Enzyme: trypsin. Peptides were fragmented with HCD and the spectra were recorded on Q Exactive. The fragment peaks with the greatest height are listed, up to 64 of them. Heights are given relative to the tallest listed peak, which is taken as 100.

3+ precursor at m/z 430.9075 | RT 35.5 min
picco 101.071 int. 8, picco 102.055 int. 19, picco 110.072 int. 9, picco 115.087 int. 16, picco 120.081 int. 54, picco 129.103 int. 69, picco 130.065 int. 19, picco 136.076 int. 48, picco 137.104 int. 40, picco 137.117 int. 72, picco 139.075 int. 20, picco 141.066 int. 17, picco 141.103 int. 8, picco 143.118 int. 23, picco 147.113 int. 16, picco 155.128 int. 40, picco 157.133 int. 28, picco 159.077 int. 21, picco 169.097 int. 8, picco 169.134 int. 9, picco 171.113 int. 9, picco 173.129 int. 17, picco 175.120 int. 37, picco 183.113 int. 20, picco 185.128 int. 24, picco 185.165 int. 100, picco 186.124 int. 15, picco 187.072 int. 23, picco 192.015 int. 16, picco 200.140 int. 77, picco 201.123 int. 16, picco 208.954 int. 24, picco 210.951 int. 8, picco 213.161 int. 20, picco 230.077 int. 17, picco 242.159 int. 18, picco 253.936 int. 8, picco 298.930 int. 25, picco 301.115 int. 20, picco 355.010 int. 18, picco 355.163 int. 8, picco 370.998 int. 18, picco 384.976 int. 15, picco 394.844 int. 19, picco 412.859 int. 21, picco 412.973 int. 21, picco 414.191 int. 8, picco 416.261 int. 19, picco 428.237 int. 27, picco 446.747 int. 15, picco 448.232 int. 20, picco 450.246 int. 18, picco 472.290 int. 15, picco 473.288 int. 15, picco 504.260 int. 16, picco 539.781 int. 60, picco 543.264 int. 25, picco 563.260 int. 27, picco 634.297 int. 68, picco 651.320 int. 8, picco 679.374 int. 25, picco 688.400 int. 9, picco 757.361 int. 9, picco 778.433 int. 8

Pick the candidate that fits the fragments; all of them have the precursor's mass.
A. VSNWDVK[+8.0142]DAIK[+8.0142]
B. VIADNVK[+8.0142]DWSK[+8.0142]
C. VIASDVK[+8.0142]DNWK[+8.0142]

It is B, VIADNVK[+8.0142]DWSK[+8.0142]. Looking at matched b and y ions, we get 1 for A, 10 for B and 4 for C.

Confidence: 99%
Peak annotations: 137.117 is y1-H2O; 155.128 is y1; 185.165 is a2; 213.161 is b2; 242.159 is y2; 301.115 is internal ADN; 428.237 is y3; 446.747 is y7++; 504.260 is y8++; 539.781 is y9++; 543.264 is y4; 679.374 is y5; 778.433 is y6